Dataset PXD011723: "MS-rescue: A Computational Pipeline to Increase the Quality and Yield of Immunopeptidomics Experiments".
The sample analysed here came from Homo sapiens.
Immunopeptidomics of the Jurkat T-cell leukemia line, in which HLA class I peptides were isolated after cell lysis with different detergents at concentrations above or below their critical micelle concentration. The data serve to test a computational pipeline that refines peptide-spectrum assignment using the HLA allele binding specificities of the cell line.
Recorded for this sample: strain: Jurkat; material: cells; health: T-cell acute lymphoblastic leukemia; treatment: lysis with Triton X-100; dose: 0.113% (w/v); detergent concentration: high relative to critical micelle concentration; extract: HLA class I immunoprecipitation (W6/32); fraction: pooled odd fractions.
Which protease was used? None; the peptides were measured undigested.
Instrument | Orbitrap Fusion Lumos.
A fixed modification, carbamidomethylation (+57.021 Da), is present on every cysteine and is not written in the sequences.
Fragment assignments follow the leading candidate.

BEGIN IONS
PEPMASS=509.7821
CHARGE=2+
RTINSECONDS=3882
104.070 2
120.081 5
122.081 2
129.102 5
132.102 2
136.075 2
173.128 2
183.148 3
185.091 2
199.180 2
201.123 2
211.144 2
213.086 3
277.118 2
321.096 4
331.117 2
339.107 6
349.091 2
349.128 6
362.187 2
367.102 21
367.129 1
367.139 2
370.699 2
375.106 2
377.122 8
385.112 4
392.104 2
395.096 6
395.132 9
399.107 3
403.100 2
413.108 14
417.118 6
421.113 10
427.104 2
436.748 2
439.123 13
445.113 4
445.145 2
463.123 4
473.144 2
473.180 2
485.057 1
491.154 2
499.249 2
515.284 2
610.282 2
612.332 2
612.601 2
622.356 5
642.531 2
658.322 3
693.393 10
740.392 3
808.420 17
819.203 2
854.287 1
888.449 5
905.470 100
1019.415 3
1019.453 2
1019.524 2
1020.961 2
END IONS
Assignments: 120.081: immonium F; 183.148: a2; 185.091: int(PD-CO); 211.144: b2; 213.086: int(PD); 277.118: y2-NH3; 499.249: int(PDASK); 612.332: b6; 622.356: y5; 693.393: y6; 808.420: y7; 888.449: y8-NH3; 905.470: y8
Leading candidate: IPDASKLQF
Probability: 99%
Matched intensity: 45% | Bond coverage: 5 of 8 | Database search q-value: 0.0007 | Neutral mass: 1017.550 Da